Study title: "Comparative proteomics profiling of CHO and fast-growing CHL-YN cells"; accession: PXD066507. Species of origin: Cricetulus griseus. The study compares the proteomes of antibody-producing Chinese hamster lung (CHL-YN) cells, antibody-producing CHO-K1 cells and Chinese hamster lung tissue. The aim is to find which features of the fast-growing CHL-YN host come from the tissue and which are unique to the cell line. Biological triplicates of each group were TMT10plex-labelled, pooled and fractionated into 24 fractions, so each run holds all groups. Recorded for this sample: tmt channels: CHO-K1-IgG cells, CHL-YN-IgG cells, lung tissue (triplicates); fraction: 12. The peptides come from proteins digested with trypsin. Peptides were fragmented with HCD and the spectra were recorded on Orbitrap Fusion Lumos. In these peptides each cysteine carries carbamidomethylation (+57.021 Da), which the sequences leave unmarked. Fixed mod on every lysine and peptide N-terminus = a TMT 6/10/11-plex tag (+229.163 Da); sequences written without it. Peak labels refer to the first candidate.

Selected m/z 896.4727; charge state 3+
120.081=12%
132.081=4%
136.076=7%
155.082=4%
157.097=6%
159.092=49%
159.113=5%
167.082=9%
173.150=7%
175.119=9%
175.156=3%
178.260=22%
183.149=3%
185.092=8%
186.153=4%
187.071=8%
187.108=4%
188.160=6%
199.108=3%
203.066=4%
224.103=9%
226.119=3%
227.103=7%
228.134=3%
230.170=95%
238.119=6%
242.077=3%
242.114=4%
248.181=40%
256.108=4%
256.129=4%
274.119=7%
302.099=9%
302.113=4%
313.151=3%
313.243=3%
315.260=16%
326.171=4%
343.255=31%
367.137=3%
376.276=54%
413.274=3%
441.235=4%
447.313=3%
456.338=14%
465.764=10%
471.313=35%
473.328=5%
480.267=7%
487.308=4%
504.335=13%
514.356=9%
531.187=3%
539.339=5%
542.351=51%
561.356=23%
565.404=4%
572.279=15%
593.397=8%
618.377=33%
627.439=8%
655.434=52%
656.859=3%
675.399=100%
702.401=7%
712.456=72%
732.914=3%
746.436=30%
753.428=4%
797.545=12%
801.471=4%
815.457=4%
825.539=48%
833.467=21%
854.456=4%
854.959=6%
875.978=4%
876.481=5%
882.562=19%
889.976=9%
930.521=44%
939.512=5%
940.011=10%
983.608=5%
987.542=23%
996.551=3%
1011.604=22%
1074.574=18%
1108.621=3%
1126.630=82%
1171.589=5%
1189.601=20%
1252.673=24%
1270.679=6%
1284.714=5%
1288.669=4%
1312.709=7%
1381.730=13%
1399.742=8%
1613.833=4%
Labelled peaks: 376.28: y_1 +K, 504.34: y_2 +Q, 561.36: y_3 +G, 618.38: y_4 +G, 675.40: y_5 +G, 746.44: y_6 +A, 833.47: y_7 +S, 930.52: y_8 +P, 465.76: y_8^2, 987.54: y_9 +G, 1074.57: y_10 +S, 1189.60: y_11 +D, 1288.67: y_12 +V, 343.26: b_1 +I, 471.31: b_2 +Q, 542.35: b_3 +A, 655.43: b_4 +L, 712.46: b_5 +G, 825.54: b_6 +L, 882.56: b_7 +G, 1011.60: b_8 +E, 1126.63: b_9 +D, 1312.71: b_10 +W, 1399.74: b_11 +S, 1613.83: b_13 +VD, 487.31: y_2-NH3, 815.46: y_7-H2O, 1171.59: y_11-H2O, 1108.62: b_9-H2O, 1381.73: b_11-H2O, 315.26: a_1, 514.36: a_3, 627.44: a_4, 797.55: a_6, 983.61: a_8, 1284.71: a_10, 155.08: GP internal, 157.10: PS-CO internal, 159.11: SV-CO internal, 167.08: PS-H2O internal, 185.09: PS internal, 187.07: GE internal, 187.11: SV internal, 203.07: DS internal, 224.10: SGP-H2O internal, 228.13: GLG internal, 238.12: PSA-H2O internal, 242.11: SGP internal, 256.11: WS-H2O internal, 256.13: PSA internal, 274.12: WS internal, 302.10: GED internal, 302.11: DW internal, 313.15: GPSA internal, 159.09: imm. W, 230.17: tag ion
Candidate peptides:
1. IQALGLGEDWSVDSGPSAGGGQK (prob. 99%)
Modified residues: only the fixed ones
Precursor mass error: -0.2 ppm
Share of listed intensity explained: 79%
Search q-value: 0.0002
Taxon: Cricetulus griseus
Measured neutral mass: 2686.396 Da